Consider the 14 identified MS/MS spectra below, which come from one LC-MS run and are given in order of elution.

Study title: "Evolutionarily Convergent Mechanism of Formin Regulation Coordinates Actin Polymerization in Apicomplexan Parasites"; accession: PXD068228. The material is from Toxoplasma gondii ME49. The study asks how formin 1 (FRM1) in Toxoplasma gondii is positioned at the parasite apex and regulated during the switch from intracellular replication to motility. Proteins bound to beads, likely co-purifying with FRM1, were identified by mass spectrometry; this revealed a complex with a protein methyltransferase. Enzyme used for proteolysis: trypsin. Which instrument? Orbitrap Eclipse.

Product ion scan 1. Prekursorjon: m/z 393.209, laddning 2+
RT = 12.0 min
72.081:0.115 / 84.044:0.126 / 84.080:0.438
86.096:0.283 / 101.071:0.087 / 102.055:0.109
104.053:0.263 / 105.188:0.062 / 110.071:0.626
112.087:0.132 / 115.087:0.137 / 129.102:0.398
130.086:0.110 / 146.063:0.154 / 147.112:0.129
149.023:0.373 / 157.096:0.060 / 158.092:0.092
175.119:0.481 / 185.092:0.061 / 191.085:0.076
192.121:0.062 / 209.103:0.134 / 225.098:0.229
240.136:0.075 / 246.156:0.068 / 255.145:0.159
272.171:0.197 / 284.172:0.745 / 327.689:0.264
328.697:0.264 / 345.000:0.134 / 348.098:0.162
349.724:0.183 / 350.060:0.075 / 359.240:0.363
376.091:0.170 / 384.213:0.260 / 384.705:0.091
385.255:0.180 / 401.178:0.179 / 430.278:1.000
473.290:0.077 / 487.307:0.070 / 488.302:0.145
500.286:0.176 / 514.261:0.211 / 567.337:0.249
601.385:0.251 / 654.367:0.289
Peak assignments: 175.12 is y1 +R | 246.16 is y2 +A | 359.24 is y3 +L | 430.28 is y4 +A | 567.34 is y5 +H | 284.17 is y5 2+ | 654.37 is y6 +S | 327.69 is y6 2+ | 158.09 is y1-NH3 | 191.09 is a2 | 209.10 is int(HA) | 225.10 is int(SH) | 86.10 is imm. L/I | 104.05 is imm. M | 110.07 is imm. H | 112.09 is imm. R-NH3
Rank 1: MSHALAR
Conf.: 99%
Mods: none | Molecular formula: C32H56N12O9S | Intensity explained: 49% | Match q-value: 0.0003

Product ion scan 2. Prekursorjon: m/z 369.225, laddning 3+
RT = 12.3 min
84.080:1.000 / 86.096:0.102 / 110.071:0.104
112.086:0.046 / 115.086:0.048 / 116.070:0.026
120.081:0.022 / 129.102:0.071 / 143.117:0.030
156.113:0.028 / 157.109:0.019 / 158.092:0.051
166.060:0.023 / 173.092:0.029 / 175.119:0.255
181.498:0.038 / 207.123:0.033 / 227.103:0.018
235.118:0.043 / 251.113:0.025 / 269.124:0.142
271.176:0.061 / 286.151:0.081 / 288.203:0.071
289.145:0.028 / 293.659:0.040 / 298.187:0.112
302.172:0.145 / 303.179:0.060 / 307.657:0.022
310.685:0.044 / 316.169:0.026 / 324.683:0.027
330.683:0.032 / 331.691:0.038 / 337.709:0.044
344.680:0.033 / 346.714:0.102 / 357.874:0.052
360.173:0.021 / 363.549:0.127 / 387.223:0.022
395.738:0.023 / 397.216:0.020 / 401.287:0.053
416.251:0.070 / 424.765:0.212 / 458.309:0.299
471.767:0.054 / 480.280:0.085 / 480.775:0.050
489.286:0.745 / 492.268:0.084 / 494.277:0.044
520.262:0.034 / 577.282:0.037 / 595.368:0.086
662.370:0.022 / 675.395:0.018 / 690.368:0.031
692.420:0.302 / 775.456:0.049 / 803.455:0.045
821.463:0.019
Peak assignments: 175.12 is y1 +R | 288.20 is y2 +L | 401.29 is y3 +I | 458.31 is y4 +G | 595.37 is y5 +H | 298.19 is y5 2+ | 692.42 is y6 +P | 346.71 is y6 2+ | 424.77 is y7 2+ +R | 489.29 is y8 2+ +E | 324.68 is b5 2+ | 157.11 is y1-H2O | 158.09 is y1-NH3 | 271.18 is y2-NH3 | 675.40 is y6-NH3 | 416.25 is y7-NH3 2+ | 480.28 is y8-H2O 2+ | 480.78 is y8-NH3 2+ | 397.22 is b3-NH3 | 494.28 is b4-NH3 | 316.17 is b5-NH3 2+ | 344.68 is b6-NH3 2+ | 363.55 is precursor-NH3 3+ | 207.12 is int(PH-CO) | 235.12 is int(PH) | 286.15 is int(ER) | 520.26 is int(ERPH) | 84.08 is imm. K-NH3 | 86.10 is imm. L/I | 110.07 is imm. H | 112.09 is imm. R-NH3
Rank 1: KERPHGILR
Conf.: 99%
Mods: none | Molecular formula: C48H84N18O12 | Intensity explained: 75% | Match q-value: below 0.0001

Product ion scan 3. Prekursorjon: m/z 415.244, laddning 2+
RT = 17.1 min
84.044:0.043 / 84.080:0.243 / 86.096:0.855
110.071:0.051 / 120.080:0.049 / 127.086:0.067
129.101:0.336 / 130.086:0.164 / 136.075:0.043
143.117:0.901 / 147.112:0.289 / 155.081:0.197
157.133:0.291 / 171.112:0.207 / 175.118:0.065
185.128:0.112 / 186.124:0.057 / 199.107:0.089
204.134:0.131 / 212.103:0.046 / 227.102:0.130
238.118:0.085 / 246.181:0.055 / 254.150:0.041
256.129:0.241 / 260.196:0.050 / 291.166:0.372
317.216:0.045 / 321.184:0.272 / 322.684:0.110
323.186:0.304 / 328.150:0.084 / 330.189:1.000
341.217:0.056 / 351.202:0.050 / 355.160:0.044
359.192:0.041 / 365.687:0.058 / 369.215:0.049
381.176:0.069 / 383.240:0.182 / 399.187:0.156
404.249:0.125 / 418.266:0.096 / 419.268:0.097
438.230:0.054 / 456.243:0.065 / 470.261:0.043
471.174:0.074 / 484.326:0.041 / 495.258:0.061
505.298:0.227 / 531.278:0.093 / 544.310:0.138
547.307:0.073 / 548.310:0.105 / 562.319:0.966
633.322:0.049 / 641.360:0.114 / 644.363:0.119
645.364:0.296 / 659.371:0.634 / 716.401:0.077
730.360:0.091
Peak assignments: 147.11 is y1 +K | 204.13 is y2 +G | 291.17 is y3 +S | 404.25 is y4 +L | 505.30 is y5 +T | 562.32 is y6 +G | 659.37 is y7 +P | 330.19 is y7 2+ | 171.11 is b2 +AV | 129.10 is y1-H2O | 130.09 is y1-NH3 | 186.12 is y2-H2O | 544.31 is y6-H2O | 641.36 is y7-H2O | 321.18 is y7-H2O 2+ | 143.12 is a2 | 127.09 is int(PG-CO) | 155.08 is int(PG) | 238.12 is int(PGT-H2O) | 254.15 is int(VPG) | 256.13 is int(PGT) | 359.19 is int(GTLS) | 369.22 is int(PGTL) | 456.24 is int(PGTLS) | 84.08 is imm. K-NH3 | 86.10 is imm. L/I
Rank 1: AVPGTLSGK
Conf.: 99%
Mods: none | Molecular formula: C36H64N10O12 | Intensity explained: 69% | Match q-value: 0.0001

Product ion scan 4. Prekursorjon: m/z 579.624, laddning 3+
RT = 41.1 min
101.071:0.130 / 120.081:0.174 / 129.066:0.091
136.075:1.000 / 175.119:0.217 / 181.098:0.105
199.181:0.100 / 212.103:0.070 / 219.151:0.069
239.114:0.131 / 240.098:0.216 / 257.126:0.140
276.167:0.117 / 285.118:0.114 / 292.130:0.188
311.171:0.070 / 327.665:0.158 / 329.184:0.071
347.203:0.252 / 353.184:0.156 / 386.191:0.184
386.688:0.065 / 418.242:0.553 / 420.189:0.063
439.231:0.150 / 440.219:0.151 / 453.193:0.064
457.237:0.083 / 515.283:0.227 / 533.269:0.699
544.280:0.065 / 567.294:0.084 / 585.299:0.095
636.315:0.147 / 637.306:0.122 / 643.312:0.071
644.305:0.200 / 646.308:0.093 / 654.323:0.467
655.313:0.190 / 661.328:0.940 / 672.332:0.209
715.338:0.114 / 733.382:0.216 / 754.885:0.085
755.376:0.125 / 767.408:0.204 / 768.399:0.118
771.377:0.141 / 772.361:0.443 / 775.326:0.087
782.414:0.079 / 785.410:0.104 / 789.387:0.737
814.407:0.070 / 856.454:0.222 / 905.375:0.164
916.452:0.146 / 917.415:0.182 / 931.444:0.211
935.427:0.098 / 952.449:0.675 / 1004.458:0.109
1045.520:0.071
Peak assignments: 175.12 is y1 +R | 276.17 is y2 +T | 347.20 is y3 +A | 418.24 is y4 +A | 533.27 is y5 +D | 661.33 is y6 +Q | 789.39 is y7 +Q | 952.45 is y8 +Y | 257.13 is b2 +QQ | 457.24 is b4 +LS | 585.30 is b5 +Q | 672.33 is b6 +S | 785.41 is b7 +L | 643.31 is y6-H2O | 644.31 is y6-NH3 | 771.38 is y7-H2O | 772.36 is y7-NH3 | 386.19 is y7-H2O 2+ | 386.69 is y7-NH3 2+ | 935.43 is y8-NH3 | 239.11 is b2-H2O | 240.10 is b2-NH3 | 353.18 is b3-NH3 | 439.23 is b4-H2O | 440.22 is b4-NH3 | 567.29 is b5-H2O | 654.32 is b6-H2O | 655.31 is b6-NH3 | 767.41 is b7-H2O | 101.07 is a1 | 292.13 is int(YQ) | 311.17 is int(QLS-H2O) | 329.18 is int(QLS) | 420.19 is int(YQQ) | 136.08 is imm. Y
Rank 1: QQLSQSLYQQDAATR
Conf.: 99%
Mods: none | Molecular formula: C72H117N23O27 | Intensity explained: 72% | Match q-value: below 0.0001

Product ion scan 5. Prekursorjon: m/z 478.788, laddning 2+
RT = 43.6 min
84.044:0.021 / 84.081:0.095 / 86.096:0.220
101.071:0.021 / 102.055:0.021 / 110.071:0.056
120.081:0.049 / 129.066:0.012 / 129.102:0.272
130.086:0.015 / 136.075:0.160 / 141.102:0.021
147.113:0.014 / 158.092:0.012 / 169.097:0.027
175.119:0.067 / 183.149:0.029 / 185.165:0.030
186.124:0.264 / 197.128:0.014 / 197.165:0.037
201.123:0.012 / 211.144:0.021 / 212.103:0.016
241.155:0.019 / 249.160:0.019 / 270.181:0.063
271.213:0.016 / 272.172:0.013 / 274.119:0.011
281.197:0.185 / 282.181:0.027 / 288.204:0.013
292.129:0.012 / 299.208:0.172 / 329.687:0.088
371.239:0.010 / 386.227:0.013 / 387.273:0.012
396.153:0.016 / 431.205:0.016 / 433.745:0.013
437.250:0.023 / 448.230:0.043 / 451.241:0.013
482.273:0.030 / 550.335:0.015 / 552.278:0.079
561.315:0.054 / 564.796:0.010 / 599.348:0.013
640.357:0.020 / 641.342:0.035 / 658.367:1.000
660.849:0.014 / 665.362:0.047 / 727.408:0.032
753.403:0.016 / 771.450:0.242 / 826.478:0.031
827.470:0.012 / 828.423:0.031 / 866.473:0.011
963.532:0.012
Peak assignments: 175.12 is y1 +R | 448.23 is y3 +SW | 561.32 is y4 +L | 658.37 is y5 +P | 329.69 is y5 2+ | 771.45 is y6 +L | 386.23 is y6 2+ | 186.12 is b2 +GK | 299.21 is b3 +L | 158.09 is y1-NH3 | 431.21 is y3-NH3 | 640.36 is y5-H2O | 641.34 is y5-NH3 | 169.10 is b2-NH3 | 281.20 is b3-H2O | 282.18 is b3-NH3 | 271.21 is a3 | 183.15 is int(LP-CO) | 201.12 is int(LS) | 211.14 is int(LP) | 274.12 is int(SW) | 84.08 is imm. K-NH3 | 86.10 is imm. L/I
Rank 1: GKLPLSWR
Conf.: 99%
Mods: none | Molecular formula: C45H73N13O10 | Intensity explained: 67% | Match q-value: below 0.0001
Probable second peptide in the scan: IVEEHVQVEVPR, charge 3, m/z 478.60; its peaks: 272.17 is y2 | 371.24 is y3 | 599.35 is y5 | 727.41 is y6 | 826.48 is y7 | 963.53 is y8

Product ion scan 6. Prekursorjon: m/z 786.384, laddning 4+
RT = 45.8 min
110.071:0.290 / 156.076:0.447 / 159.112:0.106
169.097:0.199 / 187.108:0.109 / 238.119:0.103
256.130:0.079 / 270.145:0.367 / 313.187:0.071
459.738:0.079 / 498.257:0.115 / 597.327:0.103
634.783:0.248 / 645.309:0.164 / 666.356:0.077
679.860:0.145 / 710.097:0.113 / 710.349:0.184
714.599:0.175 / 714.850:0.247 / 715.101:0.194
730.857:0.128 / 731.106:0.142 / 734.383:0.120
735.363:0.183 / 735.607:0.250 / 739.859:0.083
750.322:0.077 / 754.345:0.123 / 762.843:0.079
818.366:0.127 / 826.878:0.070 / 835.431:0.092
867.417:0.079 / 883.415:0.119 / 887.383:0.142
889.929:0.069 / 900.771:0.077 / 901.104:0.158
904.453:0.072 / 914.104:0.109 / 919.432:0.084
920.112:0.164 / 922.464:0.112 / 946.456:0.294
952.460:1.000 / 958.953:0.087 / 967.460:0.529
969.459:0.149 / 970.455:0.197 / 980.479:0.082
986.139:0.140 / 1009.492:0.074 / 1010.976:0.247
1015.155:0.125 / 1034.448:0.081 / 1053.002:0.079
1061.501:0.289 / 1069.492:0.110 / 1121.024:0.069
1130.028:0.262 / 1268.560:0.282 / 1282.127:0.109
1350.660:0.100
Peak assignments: 156.08 is y1 +H | 750.32 is y7 | 887.38 is y8 +H | 1034.45 is y9 +F | 1268.56 is y11 +PH | 634.78 is y11 2+ | 762.84 is y13 2+ +QQ | 826.88 is y14 2+ +Q | 883.42 is y15 2+ +L | 967.46 is y17 2+ +PA | 645.31 is y17 3+ | 1010.98 is y18 2+ +S | 1061.50 is y19 2+ +T | 1130.03 is y20 2+ +H | 867.42 is y23 3+ +LEV | 901.10 is y24 3+ +T | 920.11 is y25 3+ +G | 952.46 is y26 3+ +P | 714.60 is y26 4+ | 986.14 is y27 3+ +T | 739.86 is y27 4+ | 1015.16 is y28 3+ +S | 187.11 is b2 +VS | 818.37 is y14-NH3 2+ | 958.95 is y17-NH3 2+ | 1121.02 is y20-H2O 2+ | 169.10 is b2-H2O | 270.15 is b3-H2O | 159.11 is a2 | 238.12 is int(TPG-H2O) | 256.13 is int(TPG) | 313.19 is int(ALQ) | 498.26 is int(PGTLE) | 597.33 is int(PGTLEV) | 666.36 is int(PALQQQ) | 110.07 is imm. H | 714.85 is y26 4+ isotope | 715.10 is y26 4+ 2nd isotope
Rank 1: VSTPGTLEVHTSPALQQQPHFHEEAAGHH
Conf.: 99%
Mods: none | Molecular formula: C137H204N42O44 | Intensity explained: 69% | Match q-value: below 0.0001

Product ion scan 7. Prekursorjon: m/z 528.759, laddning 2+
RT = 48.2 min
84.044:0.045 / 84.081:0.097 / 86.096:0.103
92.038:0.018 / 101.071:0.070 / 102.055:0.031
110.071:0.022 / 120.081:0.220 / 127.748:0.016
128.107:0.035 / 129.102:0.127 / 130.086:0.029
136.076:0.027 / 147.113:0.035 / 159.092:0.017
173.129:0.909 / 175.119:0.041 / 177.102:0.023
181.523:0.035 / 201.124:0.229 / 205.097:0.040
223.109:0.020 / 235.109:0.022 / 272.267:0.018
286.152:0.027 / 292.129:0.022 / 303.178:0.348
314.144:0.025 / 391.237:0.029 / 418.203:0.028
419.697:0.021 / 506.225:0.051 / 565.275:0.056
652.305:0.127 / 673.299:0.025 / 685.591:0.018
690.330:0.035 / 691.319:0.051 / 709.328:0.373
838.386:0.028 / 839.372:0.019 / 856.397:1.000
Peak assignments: 175.12 is y1 +R | 303.18 is y2 +Q | 418.20 is y3 +D | 565.28 is y4 +F | 652.31 is y5 +S | 709.33 is y6 +G | 856.40 is y7 +F | 201.12 is b2 +TV | 286.15 is y2-NH3 | 691.32 is y6-H2O | 838.39 is y7-H2O | 839.37 is y7-NH3 | 419.70 is y7-H2O 2+ | 173.13 is a2 | 177.10 is int(FG-CO) | 205.10 is int(FG) | 235.11 is int(SF) | 292.13 is int(FGS) | 84.04 is imm. Q-NH3 | 101.07 is imm. Q | 120.08 is imm. F
Rank 1: TVFGSFDQR
Conf.: 99%
Mods: none | Molecular formula: C47H69N13O15 | Intensity explained: 82% | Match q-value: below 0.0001

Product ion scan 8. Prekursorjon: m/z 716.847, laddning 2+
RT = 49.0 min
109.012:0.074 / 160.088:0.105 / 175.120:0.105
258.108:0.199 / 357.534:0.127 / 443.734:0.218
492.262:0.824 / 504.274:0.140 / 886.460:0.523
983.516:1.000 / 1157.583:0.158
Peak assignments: 175.12 is y1 +R | 504.27 is y4 +SLE | 886.46 is y8 | 443.73 is y8 2+ | 983.52 is y9 +P | 492.26 is y9 2+ | 1157.58 is y11 +SS | 258.11 is b3-H2O
Rank 1: STSSSPPGLDSLER
Conf.: 90%
Mods: none | Molecular formula: C58H97N17O25 | Intensity explained: 91% | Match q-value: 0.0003

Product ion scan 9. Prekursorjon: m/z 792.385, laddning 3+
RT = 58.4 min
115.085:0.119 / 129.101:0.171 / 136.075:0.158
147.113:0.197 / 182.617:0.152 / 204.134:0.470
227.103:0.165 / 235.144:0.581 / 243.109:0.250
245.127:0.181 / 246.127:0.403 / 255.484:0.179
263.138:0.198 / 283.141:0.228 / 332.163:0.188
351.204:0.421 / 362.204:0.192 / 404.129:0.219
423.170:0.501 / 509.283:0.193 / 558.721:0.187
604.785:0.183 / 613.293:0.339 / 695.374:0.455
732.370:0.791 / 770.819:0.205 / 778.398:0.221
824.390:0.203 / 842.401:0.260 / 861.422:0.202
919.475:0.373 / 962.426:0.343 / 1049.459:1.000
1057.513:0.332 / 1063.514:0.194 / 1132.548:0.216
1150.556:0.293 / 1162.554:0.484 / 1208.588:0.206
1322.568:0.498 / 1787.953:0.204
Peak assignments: 147.11 is y1 +K | 204.13 is y2 +G | 351.20 is y3 +F | 695.37 is y7 | 842.40 is y8 +M[Oxidation] | 1057.51 is y10 +NT | 613.29 is y12 2+ +PA | 243.11 is b3 +GAN | 919.48 is b10 | 1063.51 is b12 +GS | 1150.56 is b13 +S | 129.10 is y1-H2O | 824.39 is y8-H2O | 604.79 is y12-NH3 2+ | 1132.55 is b13-H2O | 283.14 is int(PAN)
Rank 1: GANAGNAHLLGSSPANTM[Oxidation]SGSLFGK
Conf.: 90%
Mods: oxidation on M18 | Molecular formula: C99H159N31O35S | Intensity explained: 37% | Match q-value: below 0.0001

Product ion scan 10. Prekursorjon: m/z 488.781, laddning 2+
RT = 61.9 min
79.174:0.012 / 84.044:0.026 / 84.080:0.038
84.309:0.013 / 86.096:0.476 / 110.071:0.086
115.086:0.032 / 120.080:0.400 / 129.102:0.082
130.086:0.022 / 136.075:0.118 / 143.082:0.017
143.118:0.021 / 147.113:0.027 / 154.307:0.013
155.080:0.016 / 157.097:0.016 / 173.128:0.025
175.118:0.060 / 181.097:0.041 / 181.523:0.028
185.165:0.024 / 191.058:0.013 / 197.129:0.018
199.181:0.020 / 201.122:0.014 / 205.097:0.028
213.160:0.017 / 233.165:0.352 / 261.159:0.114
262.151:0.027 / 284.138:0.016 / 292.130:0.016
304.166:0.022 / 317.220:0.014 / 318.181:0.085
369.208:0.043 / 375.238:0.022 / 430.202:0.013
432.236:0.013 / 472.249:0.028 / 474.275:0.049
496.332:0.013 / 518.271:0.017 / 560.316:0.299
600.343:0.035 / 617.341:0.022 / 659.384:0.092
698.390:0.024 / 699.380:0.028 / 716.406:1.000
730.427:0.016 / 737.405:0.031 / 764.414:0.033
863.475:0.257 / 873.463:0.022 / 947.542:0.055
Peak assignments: 175.12 is y1 +R | 262.15 is y2 +S | 375.24 is y3 +L | 560.32 is y5 +AN | 659.38 is y6 +V | 716.41 is y7 +G | 863.48 is y8 +F | 432.24 is y8 2+ | 261.16 is b2 +LF | 318.18 is b3 +G | 472.25 is y4-NH3 | 699.38 is y7-NH3 | 698.39 is b7-NH3 | 233.17 is a2 | 129.10 is int(GV-CO) | 157.10 is int(GV) | 173.13 is int(LS-CO) | 201.12 is int(LS) | 205.10 is int(FG) | 304.17 is int(FGV) | 86.10 is imm. L/I | 120.08 is imm. F
Rank 1: LFGVANLSR
Conf.: 99%
Mods: none | Molecular formula: C44H73N13O12 | Intensity explained: 78% | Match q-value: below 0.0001

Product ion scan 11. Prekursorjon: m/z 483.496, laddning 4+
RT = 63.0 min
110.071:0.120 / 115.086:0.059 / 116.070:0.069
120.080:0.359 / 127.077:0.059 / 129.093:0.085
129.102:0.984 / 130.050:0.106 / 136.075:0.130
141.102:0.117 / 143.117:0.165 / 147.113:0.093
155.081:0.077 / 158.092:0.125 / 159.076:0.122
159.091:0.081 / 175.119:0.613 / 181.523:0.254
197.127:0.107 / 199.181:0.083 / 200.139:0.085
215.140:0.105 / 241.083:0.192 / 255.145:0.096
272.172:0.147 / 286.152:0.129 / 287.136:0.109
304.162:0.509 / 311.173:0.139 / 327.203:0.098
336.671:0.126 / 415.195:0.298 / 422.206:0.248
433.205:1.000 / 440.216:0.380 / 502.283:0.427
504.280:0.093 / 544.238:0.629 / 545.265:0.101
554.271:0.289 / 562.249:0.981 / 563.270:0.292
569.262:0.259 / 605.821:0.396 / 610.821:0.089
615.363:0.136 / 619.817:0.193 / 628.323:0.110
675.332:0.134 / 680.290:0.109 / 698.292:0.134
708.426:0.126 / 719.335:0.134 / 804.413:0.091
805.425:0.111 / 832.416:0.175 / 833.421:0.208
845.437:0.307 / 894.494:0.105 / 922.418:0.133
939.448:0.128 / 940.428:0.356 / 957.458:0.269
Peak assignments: 175.12 is y1 +R | 304.16 is y2 +E | 433.21 is y3 +E | 562.25 is y4 +E | 675.33 is y5 +L | 845.44 is y7 +GL | 158.09 is y1-NH3 | 286.15 is y2-H2O | 287.14 is y2-NH3 | 415.20 is y3-H2O | 544.24 is y4-H2O | 311.17 is b3-H2O | 440.22 is b4-H2O | 569.26 is b5-H2O | 940.43 is b8-H2O | 563.27 is b10-H2O 2+ | 619.82 is b11-H2O 2+ | 200.14 is int(AK)
Rank 1: EAKEEEELKGLLEEER
Conf.: 90%
Mods: none | Molecular formula: C81H135N21O33 | Intensity explained: 47% | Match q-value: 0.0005
Probable second peptide in the scan: FARPSC[Carbamidomethyl]LIMVPR, charge 3, m/z 482.93; its peaks: 272.17 is y2 | 502.28 is y4 | 615.36 is y5 | 719.34 is b6 | 832.42 is b7

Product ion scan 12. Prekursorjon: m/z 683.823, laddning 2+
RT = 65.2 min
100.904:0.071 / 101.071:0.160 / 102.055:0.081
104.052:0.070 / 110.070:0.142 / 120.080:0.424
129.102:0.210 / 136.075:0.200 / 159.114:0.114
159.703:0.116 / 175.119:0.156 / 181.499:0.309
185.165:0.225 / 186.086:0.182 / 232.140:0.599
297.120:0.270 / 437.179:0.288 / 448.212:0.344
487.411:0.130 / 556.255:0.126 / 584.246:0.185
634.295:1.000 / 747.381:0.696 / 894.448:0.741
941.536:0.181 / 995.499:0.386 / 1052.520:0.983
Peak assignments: 175.12 is y1 +R | 232.14 is y2 +G | 448.21 is y4 +TD | 634.30 is y5 +W | 747.38 is y6 +L | 894.45 is y7 +F | 995.50 is y8 +T | 1052.52 is y9 +G | 297.12 is b3-H2O | 102.06 is a1 | 186.09 is int(GQ) | 101.07 is imm. Q | 120.08 is imm. F
Rank 1: EGQGTFLWTDGR
Conf.: 99%
Mods: none | Molecular formula: C60H87N17O20 | Intensity explained: 72% | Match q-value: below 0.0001

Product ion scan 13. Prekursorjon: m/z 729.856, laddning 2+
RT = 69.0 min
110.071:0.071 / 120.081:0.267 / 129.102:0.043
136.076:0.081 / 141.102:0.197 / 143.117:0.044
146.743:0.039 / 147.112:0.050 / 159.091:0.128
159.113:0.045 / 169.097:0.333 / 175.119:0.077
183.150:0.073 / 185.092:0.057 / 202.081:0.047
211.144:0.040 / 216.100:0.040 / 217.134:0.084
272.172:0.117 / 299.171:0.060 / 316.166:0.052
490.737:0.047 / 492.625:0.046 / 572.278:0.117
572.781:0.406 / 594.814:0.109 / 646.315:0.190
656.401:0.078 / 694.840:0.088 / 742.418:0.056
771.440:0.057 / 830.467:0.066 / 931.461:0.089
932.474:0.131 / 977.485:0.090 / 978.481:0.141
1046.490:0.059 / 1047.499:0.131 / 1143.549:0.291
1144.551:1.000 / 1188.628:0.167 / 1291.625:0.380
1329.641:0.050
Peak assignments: 175.12 is y1 +R | 272.17 is y2 +P | 656.40 is y6 | 771.44 is y7 +D | 931.46 is y8 +C[Carbamidomethyl] | 1046.49 is y9 +D | 1143.55 is y10 +P | 572.28 is y10 2+ | 169.10 is b2 +AP | 316.17 is b3 +F | 141.10 is a2 | 120.08 is imm. F
Rank 1: APFPDC[Carbamidomethyl]DATLVPR
Conf.: 99%
Mods: carbamidomethylation on C6 | Molecular formula: C64H99N17O20S | Intensity explained: 30% | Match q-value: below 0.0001

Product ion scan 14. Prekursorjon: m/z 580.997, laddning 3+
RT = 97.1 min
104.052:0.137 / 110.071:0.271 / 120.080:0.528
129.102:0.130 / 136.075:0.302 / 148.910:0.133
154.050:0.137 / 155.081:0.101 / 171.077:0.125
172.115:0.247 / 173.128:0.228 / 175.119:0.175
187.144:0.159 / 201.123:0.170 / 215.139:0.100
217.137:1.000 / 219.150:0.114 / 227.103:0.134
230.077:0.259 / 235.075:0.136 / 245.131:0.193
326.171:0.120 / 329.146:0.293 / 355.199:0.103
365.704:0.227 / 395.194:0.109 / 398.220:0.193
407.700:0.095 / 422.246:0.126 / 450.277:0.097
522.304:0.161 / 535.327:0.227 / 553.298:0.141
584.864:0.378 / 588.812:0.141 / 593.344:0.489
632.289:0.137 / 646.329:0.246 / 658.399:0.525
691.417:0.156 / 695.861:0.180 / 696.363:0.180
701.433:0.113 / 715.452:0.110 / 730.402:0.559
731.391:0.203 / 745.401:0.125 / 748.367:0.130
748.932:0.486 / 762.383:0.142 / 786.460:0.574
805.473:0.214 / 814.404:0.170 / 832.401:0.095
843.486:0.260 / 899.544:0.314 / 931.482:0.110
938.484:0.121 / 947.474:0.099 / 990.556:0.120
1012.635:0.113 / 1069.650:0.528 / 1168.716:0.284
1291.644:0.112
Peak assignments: 658.40 is y6 | 786.46 is y7 +Q | 899.54 is y8 +I | 450.28 is y8 2+ | 1012.64 is y9 +L | 1069.65 is y10 +G | 535.33 is y10 2+ | 1168.72 is y11 +V | 584.86 is y11 2+ | 691.42 is y13 2+ +NV | 748.93 is y14 2+ +D | 805.47 is y15 2+ +I | 245.13 is b2 +MI | 129.10 is y1-H2O | 217.14 is a2 | 329.15 is int(DNV) | 104.05 is imm. M
Rank 1: MIDNVVGLIQGALNRK
Conf.: 99%
Mods: none | Molecular formula: C75H133N23O22S | Intensity explained: 40% | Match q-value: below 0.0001